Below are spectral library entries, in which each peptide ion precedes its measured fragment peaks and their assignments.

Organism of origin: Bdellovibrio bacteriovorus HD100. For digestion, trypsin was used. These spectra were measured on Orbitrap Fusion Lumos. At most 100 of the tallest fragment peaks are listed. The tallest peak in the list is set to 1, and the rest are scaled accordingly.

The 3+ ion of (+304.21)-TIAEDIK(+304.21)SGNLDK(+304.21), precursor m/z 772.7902
215.0412	0.025
223.6465	0.023
226.8078	0.040
226.8215	0.578
230.1693	0.163
232.1395	0.030
263.1939	0.023
284.3301	0.023
305.2142	0.091 "intact tag"
382.0908	0.026
388.2888	0.032
406.2624	0.124 "b1"
451.3190	0.223 "y1"
519.3452	0.097 "b2"
566.3458	0.068 "y2"
590.3839	0.071 "b3"
660.3777	0.025
679.4319	0.027 "y3"
690.4232	0.092 "b7^2"
719.4272	0.057 "b4"
741.9592	0.128 "y8^2"
745.5300	0.036
746.0839	0.040
767.1138	0.101 "precursor-NH3^3"
819.4687	0.070 "b10^2"
834.4485	0.187 "b5"
850.4924	0.078 "y5"
863.9932	0.027 "y10^2"
899.5143	0.085 "y11^2"
929.0213	0.035
933.5243	0.155 "b12^2"
937.5256	0.106 "y6"
947.5378	0.051 "b6"
956.0552	0.049 "y12^2"
1044.0994	0.090
1072.1124	0.136
1080.1168	0.217
1081.1195	1.000
1224.7069	0.042
1311.7426	0.048
1327.7877	0.052
1596.9016	0.036
1709.9375	0.035 "y10-NH3"
1710.9335	0.066 "y10-NH3+i"
1932.0552	0.032
1988.1097	0.069
1989.0867	0.065
1990.1307	0.034
2002.0981	0.068
2003.1273	0.028
2004.1136	0.062
2006.1161	0.308
Conf.: firm, 99%